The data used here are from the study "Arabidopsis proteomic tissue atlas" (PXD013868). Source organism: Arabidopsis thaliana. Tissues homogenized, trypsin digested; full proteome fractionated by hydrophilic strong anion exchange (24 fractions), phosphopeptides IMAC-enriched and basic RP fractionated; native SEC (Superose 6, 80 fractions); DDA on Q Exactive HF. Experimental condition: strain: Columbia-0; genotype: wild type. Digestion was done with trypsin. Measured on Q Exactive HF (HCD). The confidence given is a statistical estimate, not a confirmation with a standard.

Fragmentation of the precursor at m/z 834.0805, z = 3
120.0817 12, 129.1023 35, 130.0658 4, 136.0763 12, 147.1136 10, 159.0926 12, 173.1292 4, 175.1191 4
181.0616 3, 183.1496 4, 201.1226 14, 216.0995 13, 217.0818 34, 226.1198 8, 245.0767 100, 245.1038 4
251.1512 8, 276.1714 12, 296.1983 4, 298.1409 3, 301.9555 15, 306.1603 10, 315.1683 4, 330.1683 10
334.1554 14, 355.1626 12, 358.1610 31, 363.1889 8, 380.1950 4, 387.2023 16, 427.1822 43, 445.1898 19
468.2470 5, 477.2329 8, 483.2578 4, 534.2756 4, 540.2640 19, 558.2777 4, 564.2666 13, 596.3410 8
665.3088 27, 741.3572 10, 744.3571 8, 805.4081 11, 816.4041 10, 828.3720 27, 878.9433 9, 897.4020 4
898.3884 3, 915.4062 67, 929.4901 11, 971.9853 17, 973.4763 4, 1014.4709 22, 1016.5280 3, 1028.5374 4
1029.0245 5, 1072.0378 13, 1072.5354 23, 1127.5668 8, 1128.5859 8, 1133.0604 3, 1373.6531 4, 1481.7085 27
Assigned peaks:
147.11: y1 +K
363.19: y3 +SE
477.23: y4 +N
564.27: y5 +S
665.31: y6 +T
828.37: y7 +Y
915.41: y8 +S
1014.47: y9 +V
1127.57: y10 +L
1481.71: y13 +PQE
741.36: y13++
805.41: y14++ +K
878.94: y15++ +F
971.99: y16++ +W
1028.54: y17++ +L
1072.04: y18++ +S
1128.59: y19++ +I
245.08: b2 +DE
358.16: b3 +I
445.19: b4 +S
558.28: b5 +L
744.36: b6 +W
1373.65: b11
129.10: y1-H2O
130.07: y2-NH3++
897.40: y8-H2O
898.39: y8-NH3
427.18: b4-H2O
540.26: b5-H2O
217.08: a2
330.17: a3
173.13: internal IS-CO
201.12: internal IS
226.12: internal PQ
276.17: internal FK
306.16: internal WF-CO
334.16: internal WF
355.16: internal PQE
387.20: internal SLW
468.25: internal PQEL
483.26: internal KPQE
534.28: internal SLWF
120.08: immonium F
136.08: immonium Y
159.09: immonium W
1072.54: y18++ isotope
Putative peptide: DEISLWFKPQELVSYTSNSEK
Chance of being right: 0.99
Mods: none | Matched intensity: 87% | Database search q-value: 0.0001 | Observed mass: 2499.220 Da | Order taken from the database: D1-E2, P9-E11, S19-E20